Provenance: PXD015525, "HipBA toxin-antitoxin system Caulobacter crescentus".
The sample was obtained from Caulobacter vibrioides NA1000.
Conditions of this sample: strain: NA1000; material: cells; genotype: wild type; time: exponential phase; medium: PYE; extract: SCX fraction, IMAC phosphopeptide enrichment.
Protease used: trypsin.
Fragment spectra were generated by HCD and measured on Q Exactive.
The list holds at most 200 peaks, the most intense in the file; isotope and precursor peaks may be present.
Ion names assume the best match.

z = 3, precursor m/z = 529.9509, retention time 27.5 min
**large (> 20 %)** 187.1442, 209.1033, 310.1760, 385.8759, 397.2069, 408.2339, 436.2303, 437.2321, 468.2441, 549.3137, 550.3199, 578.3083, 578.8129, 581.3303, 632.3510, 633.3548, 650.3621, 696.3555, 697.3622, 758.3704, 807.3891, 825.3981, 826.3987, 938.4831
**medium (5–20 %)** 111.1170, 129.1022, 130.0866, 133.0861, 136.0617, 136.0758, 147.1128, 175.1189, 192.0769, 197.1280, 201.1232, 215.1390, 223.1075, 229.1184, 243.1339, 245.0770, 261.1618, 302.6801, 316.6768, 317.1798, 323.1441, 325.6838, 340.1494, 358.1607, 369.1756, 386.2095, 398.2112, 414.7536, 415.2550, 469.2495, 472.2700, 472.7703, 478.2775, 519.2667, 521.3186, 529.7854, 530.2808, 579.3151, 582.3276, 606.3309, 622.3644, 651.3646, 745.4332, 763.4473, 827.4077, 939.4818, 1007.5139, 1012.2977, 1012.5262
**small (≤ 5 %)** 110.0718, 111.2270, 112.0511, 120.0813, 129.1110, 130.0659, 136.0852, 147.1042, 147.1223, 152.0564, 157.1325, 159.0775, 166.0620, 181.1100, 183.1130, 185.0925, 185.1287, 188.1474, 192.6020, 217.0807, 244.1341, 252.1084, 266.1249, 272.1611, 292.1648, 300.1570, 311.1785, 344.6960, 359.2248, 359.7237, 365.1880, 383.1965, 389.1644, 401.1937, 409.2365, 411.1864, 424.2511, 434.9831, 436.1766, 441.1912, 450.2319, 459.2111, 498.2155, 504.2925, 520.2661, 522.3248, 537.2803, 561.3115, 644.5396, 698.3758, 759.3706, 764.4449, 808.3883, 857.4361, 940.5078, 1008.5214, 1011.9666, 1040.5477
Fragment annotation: y1 (147.1128), y2 (310.1760), y3 (397.2069), y4 (468.2441), y5 (581.3303), y6 (696.3555), y7 (825.3981), y8 (938.4831), b2 (209.1033), b3 (266.1249), b4 (323.1441), b5 (436.2303), b6 (549.3137), b7 (650.3621), b7^2 (325.6838), b8 (763.4473), b10 (1007.5139), y1-18 (129.1022), y1-17 (130.0866), y2-18 (292.1648), y4-18 (450.2319), y7-18 (807.3891), b7-18 (632.3510), b7-18^2 (316.6768), b8-18 (745.4332), a2 (181.1100), a5 (408.2339), a6 (521.3186), a7 (622.3644), internal LA-28 (157.1325), internal AS (159.0775), internal LA (185.1287), internal IT-28 (187.1442), internal IT-18 (197.1280), internal DL-28 (201.1232), internal IT (215.1390), internal ED-28 (217.0807), internal DL (229.1184), internal LE (243.1339), internal ED (245.0770), internal HGG (252.1084), internal LAS (272.1611), internal DLA (300.1570), internal LED-18 (340.1494), internal LED (358.1607), internal TLED (459.2111), imm(H) (110.0718), imm(Y) (136.0758), internal IT-28+i (188.1474), y2+i (311.1785), b7-18^2+i (317.1798), y3+i (398.2112), a5+i (409.2365), b5+i (437.2321), y4+i (469.2495), a6+i (522.3248), b6+i (550.3199), b7-18+i (633.3548), b7+i (651.3646), y6+i (697.3622), b8+i (764.4449), y7-18+i (808.3883), y7+i (826.3987), y7+2i (827.4077), y8+i (939.4818), b10+i (1008.5214)
Matches:
* AHGGLITLEDLASYK (secure)
Modified residues: none
Elemental formula: C71H114N18O23
Theoretical neutral mass: 1586.8304 Da
Bond coverage: 13 of 14
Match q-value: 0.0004
Protein: Glutathione hydrolase proenzyme (CCNA_01035, A0A0H3C5B7)
Taxon: Caulobacter vibrioides